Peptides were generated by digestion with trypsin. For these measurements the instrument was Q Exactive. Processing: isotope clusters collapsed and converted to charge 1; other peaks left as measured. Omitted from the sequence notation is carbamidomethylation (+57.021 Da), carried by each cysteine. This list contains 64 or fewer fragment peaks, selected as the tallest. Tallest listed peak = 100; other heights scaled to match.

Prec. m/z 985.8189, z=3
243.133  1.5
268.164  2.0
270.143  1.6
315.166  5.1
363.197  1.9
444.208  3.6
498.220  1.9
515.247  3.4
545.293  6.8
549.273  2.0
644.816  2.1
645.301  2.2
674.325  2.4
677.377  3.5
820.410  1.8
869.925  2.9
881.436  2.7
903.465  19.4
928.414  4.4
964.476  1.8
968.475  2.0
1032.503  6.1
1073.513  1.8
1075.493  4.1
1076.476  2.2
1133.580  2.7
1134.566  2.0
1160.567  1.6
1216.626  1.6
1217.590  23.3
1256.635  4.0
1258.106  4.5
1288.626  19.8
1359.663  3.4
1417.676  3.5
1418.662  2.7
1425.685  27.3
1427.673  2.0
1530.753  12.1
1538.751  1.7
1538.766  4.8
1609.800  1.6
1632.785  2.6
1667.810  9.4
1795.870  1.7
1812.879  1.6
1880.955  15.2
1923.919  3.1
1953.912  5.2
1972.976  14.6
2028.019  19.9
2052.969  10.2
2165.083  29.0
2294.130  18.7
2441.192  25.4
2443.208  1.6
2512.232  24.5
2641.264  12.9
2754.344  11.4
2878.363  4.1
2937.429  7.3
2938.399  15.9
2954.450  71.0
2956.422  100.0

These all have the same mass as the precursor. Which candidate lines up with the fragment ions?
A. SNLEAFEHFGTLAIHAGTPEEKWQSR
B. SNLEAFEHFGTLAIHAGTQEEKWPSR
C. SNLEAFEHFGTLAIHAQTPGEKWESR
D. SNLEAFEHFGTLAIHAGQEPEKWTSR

D, i.e. SNLEAFEHFGTLAIHAGQEPEKWTSR. Totals of matched b and y ions: 26 for A, 27 for B, 24 for C and 32 for D.

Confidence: high, 99%
Annotation:
243.133 int(LE)
315.166 b3+
363.197 y3+
444.208 b4+
498.220 b5-NH3+
515.247 b5+
549.273 y4+
644.816 y11++
677.377 y5+
869.925 b16++
903.465 y7+
928.414 b8+
1032.503 y8+
1075.493 b9+
1160.567 y9+
1217.590 y10+
1288.626 y11+
1417.676 b13+
1425.685 y12+
1530.753 b14+
1538.766 y13+
1609.800 y14+
1667.810 b15+
1795.870 b17+
1880.955 y17+
1923.919 b18+
2028.019 y18+
2052.969 b19+
2165.083 y19+
2294.130 y20+
2441.192 y21+
2512.232 y22+
2641.264 y23+
2754.344 y24+